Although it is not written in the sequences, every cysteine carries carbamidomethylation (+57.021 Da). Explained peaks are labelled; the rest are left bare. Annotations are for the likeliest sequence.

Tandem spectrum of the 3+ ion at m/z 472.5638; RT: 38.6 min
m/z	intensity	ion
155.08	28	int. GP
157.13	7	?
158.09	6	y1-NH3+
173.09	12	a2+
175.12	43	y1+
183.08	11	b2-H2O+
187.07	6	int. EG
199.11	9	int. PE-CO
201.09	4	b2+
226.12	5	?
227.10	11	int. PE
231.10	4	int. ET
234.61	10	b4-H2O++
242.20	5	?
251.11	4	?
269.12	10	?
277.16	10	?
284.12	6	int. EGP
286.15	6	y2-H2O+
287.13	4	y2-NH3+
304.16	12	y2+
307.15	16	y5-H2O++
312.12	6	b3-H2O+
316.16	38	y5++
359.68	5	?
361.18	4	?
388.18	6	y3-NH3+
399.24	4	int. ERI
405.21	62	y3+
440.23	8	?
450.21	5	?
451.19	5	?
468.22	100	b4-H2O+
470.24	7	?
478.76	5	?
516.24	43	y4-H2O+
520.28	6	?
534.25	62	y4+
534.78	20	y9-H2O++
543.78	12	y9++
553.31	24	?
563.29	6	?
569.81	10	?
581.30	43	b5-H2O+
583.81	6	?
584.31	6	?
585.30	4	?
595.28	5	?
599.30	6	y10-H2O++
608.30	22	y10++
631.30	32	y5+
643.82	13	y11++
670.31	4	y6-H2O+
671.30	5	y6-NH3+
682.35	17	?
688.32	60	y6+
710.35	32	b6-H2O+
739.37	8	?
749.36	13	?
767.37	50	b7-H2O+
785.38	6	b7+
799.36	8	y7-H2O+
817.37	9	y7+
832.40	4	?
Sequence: EAERIEGPETER
Assignment confidence: 99%
Modified residues: none
Chemical formula: C57H94N18O24
Calculated mass: 1414.6688 Da
Precursor mass error: +0.5 ppm
Cleavages seen: 10 of 11
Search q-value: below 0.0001
Source protein: Glucose/Sorbosone dehydrogenase domain-containing protein (SPO1940, Q5LS30)
Position in protein: 330-341
Protein's organism: Ruegeria pomeroyi
Observed mass: 1414.670 Da

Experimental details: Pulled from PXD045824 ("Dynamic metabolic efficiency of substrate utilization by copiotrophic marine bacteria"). Organisms in this study: Alteromonas macleodii and Ruegeria pomeroyi DSS-3. Sample details: strain: DSS-3; material: cells; medium: glucose + acetate. The sample was digested using trypsin. The peptides were measured on Orbitrap Fusion.